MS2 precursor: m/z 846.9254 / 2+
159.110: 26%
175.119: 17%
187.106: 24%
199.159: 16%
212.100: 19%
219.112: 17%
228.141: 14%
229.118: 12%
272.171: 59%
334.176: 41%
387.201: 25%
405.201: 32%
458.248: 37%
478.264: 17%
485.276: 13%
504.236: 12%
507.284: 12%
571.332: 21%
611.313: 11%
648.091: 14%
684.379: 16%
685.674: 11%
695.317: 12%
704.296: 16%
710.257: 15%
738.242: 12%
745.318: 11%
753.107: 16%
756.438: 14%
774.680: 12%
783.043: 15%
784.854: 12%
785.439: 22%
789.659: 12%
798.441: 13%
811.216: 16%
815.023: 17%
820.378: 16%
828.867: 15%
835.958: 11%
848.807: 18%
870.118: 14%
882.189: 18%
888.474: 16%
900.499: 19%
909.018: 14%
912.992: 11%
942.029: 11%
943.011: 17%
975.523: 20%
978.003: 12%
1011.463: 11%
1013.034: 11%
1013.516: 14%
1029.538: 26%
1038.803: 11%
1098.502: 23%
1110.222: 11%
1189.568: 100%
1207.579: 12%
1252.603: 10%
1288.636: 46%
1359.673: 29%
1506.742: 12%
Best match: SVFAVC(cam)EDTLLWPR, 99%
Calculated monoisotopic mass: 1691.8341 Da | Explained intensity: 38% | Protein match: Uncharacterized protein (TGME49_214800, S8EZE3) | Residues: 513-526 | Protein's organism: Toxoplasma gondii | Measured neutral mass: 1691.836 Da
Peak identities:
159.110: 26% (?)
175.119: 17% (y1)
187.106: 24% (b2)
199.159: 16% (?)
212.100: 19% (?)
219.112: 17% (?)
228.141: 14% (?)
229.118: 12% (?)
272.171: 59% (y2)
334.176: 41% (b3)
387.201: 25% (b4-H2O)
405.201: 32% (?)
458.248: 37% (y3)
478.264: 17% (?)
485.276: 13% (?)
504.236: 12% (?)
507.284: 12% (?)
571.332: 21% (y4)
611.313: 11% (?)
648.091: 14% (?)
684.379: 16% (?)
685.674: 11% (?)
695.317: 12% (?)
704.296: 16% (?)
710.257: 15% (?)
738.242: 12% (?)
745.318: 11% (?)
753.107: 16% (?)
756.438: 14% (?)
774.680: 12% (?)
783.043: 15% (?)
784.854: 12% (?)
785.439: 22% (?)
789.659: 12% (?)
798.441: 13% (?)
811.216: 16% (?)
815.023: 17% (?)
820.378: 16% (?)
828.867: 15% (?)
835.958: 11% (?)
848.807: 18% (?)
870.118: 14% (?)
882.189: 18% (?)
888.474: 16% (?)
900.499: 19% (y7)
909.018: 14% (?)
912.992: 11% (?)
942.029: 11% (?)
943.011: 17% (?)
975.523: 20% (?)
978.003: 12% (?)
1011.463: 11% (?)
1013.034: 11% (?)
1013.516: 14% (?)
1029.538: 26% (y8)
1038.803: 11% (?)
1098.502: 23% (?)
1110.222: 11% (?)
1189.568: 100% (y9)
1207.579: 12% (?)
1252.603: 10% (?)
1288.636: 46% (y10)
1359.673: 29% (y11)
1506.742: 12% (y12)

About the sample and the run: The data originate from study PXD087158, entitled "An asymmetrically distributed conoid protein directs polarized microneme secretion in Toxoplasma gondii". The biological material was derived from Toxoplasma gondii ME49. Proximity-labelling proteomics in Toxoplasma gondii to map protein neighbourhoods of the inner conoid. CF5-TurboID samples were compared with cytosolic TurboID controls, and N- and C-terminal ICAT TurboID fusions were compared with matching controls, with two to three biological replicates each. Conditions of this sample: extract: streptavidin enrichment of biotinylated proteins, in-gel tryptic digest. enzyme=trypsin.